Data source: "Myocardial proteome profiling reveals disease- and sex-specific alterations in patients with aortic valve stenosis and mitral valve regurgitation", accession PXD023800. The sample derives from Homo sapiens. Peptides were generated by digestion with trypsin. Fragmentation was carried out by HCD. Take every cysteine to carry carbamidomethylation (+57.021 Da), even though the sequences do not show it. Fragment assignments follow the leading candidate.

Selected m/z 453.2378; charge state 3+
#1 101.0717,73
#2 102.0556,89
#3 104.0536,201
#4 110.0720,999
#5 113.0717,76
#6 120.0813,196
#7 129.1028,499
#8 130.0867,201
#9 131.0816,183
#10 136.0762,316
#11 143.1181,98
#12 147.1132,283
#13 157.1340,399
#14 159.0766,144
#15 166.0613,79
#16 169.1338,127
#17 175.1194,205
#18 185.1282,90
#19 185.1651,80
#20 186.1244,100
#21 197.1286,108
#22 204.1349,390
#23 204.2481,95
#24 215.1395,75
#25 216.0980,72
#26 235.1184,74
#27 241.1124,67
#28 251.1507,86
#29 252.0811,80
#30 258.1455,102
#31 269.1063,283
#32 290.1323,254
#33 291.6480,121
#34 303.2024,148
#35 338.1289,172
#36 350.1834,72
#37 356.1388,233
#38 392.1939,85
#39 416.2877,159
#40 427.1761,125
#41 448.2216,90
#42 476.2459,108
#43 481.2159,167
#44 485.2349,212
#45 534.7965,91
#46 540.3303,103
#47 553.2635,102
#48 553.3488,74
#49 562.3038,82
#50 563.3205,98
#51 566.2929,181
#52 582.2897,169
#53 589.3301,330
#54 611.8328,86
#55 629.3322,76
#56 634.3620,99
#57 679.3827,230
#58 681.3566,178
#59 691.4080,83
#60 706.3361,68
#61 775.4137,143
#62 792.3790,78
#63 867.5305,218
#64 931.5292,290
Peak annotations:
y1+: 147.11
y2+: 204.13
y3+: 303.20
y4+: 416.29
y5+: 563.32
y6+: 634.36
y9+: 931.53
y10++: 534.80
b2+: 159.08
b4+: 427.18
y1-H2O+: 129.10
y1-NH3+: 130.09
y2-H2O+: 186.12
y9-CH4SO+: 867.53
b7-H2O+: 706.34
a2+: 131.08
SMH-H2O internal: 338.13
SMH internal: 356.14
PVTAM(ox)L internal: 629.33
immonium M: 104.05
immonium H: 110.07
Candidate peptides:
1. ASMHPVTAM(ox)LVGK [0.99]
Formula: C58H100N16O17S2
Intensity explained: 45%
Bonds covered: 9 of 12
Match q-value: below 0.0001
From protein: Leukotriene A-4 hydrolase (LTA4H, P09960)
Organism: Homo sapiens
Order not fixed by the main ion series: A1-S2, P5-T7